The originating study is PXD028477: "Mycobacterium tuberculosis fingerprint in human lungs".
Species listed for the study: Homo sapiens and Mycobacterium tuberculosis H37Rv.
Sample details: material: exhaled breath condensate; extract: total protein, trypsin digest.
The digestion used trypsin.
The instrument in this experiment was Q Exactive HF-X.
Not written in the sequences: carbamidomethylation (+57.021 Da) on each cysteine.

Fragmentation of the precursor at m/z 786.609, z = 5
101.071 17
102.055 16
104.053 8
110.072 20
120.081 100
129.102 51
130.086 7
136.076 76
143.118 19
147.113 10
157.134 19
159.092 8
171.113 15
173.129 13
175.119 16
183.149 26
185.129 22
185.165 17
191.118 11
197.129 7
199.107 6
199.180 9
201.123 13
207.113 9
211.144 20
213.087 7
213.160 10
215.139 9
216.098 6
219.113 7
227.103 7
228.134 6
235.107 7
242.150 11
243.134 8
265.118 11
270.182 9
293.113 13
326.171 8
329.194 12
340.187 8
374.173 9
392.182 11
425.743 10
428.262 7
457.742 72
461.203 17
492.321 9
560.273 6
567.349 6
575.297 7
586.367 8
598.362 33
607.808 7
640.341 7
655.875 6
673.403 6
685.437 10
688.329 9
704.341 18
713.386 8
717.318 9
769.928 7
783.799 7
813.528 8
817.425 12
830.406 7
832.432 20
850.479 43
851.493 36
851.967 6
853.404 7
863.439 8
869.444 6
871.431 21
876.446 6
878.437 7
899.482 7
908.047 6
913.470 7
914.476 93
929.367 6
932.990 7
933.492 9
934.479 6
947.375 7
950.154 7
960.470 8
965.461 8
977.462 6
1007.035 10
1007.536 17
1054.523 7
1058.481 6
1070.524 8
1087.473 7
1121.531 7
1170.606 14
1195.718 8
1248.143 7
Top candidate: EYVLPSFEVQLEPEEKFYYIDDPDGLKVNIIAR (0.90)
Molecular formula: C183H274N40O56; Theoretical neutral mass: 3927.9822 Da; Bond coverage: 14 of 32; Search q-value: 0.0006; Protein: Complement C3 (C3, Q2UVX4); Residues: 225-257; Observed mass: 3928.009 Da
What each peak is: 101.071 -> immonium Q; 102.055 -> a1; 120.081 -> immonium F; 136.076 -> immonium Y; 175.119 -> y1; 265.118 -> a2; 293.113 -> b2; 340.187 -> internal-LEP; 374.173 -> b3-H2O; 392.182 -> b3; 461.203 -> internal-PSFE; 492.321 -> y9 2+; 560.273 -> internal-PSFEV; 586.367 -> y5; 598.362 -> y11 2+; 655.875 -> y12 2+; 685.437 -> y6; 688.329 -> internal-PSFEVQ; 713.386 -> y13 2+; 769.928 -> y14 2+; 813.528 -> y7; 832.432 -> y21 3+; 932.990 -> y16 2+; 933.492 -> y16 2+ iso1; 965.461 -> b8; 1195.718 -> y11; 1248.143 -> y21 2+